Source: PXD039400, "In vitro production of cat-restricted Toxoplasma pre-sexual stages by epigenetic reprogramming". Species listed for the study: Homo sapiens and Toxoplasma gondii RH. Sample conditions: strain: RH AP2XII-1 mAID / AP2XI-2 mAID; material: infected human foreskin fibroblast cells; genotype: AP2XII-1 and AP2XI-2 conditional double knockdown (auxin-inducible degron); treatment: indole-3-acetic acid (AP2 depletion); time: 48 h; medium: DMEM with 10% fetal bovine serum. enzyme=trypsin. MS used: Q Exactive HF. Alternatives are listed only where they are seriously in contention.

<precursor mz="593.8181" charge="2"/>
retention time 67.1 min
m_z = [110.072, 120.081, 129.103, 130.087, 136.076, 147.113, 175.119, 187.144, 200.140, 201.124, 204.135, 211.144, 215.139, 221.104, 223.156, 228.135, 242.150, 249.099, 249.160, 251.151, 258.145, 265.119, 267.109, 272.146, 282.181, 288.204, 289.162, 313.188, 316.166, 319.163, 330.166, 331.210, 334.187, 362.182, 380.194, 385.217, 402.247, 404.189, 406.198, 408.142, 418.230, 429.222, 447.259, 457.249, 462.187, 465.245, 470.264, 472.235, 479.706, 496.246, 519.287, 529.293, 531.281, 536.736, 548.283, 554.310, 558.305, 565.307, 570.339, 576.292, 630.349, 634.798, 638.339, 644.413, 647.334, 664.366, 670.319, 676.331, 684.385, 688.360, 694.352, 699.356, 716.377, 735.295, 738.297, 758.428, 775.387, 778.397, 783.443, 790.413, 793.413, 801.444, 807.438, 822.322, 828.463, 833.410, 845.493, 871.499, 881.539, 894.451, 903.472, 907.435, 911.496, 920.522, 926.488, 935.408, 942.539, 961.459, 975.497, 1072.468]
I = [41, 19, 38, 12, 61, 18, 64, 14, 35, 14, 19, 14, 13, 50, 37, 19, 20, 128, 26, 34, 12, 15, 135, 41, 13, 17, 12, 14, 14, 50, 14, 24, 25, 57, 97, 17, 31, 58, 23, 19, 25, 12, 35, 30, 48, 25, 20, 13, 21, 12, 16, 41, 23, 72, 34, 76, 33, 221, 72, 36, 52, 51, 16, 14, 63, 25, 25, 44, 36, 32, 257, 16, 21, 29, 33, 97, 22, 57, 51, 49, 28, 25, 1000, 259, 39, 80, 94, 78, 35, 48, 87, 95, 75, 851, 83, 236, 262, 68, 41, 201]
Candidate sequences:
- EHILEYINR: high
Mods: none
Molecular formula: C53H83N15O16
Calculated monoisotopic mass: 1185.6142 Da
Precursor error: +6.3 ppm
Explained intensity: 47%
Cleavages seen: 8 of 8
Residues the ladder does not order: none
Identified fragments:
110.072 immonium H
136.076 immonium Y
175.119 y1
200.140 internal IN-CO
223.156 internal HI-CO
228.135 internal IN
249.099 b2-H2O
251.151 internal HI
267.109 b2
289.162 y2
362.182 b3-H2O
380.194 b3
385.217 y3-NH3
402.247 y3
406.198 internal LEY
529.293 y8++
548.283 y4-NH3
565.307 y4
694.352 y5
790.413 y6-NH3
807.438 y6
920.522 y7